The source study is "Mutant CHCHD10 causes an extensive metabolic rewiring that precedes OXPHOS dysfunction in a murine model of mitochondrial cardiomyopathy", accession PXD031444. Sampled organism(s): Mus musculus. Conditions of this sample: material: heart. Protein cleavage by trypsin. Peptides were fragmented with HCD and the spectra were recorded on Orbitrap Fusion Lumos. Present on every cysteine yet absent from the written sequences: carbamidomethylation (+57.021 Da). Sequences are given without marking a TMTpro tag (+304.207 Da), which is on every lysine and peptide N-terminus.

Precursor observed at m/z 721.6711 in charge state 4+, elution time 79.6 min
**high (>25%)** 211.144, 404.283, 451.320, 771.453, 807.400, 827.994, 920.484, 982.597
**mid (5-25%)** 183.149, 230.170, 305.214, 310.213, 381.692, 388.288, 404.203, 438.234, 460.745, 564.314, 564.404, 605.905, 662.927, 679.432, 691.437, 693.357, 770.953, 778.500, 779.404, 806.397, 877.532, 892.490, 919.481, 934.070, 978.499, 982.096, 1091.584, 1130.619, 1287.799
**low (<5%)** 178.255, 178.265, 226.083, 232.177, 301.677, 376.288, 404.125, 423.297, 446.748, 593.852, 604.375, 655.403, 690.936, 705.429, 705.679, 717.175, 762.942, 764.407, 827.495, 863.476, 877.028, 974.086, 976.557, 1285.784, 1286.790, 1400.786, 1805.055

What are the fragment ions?
807.400 (b4+), 920.484 (b5+), 982.597 (y12++), 404.283 (b1+), 771.453 (y8++), 827.994 (y9++), 211.144 (IP internal), 451.320 (y1+), 183.149 (IP-CO internal), 691.437 (y7++), 679.432 (y3+), 564.314 (b2+), 693.357 (b3+), 310.213 (PIV internal), 564.404 (y2+), 877.532 (y10++), 892.490 (a5+), 778.500 (y4+), 305.214 (whole tag), 779.404 (a4+), 934.070 (y11++), 1130.619 (b7+), 662.927 (y6++), 605.905 (y5++), 376.288 (a1+), 974.086 (y12-NH3++), 404.125 (CEN internal), 717.175 (precursor-H2O++++), 655.403 (y12+++), 423.297 (IPIV internal), 764.407 (CGNK internal), 762.942 (y8-NH3++), 604.375 (GNK internal)

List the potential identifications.
VCENIPIVLCGNKVDIK
Reliability: 99%
Not ruled out: none in contention

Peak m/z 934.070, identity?
The peak at m/z 934.070 is assigned to y11++, which represents the last 11 residues (IVLCGNKVDIK), charge 2+.

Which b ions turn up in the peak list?
b1, b2, b3, b4, b5 and b7.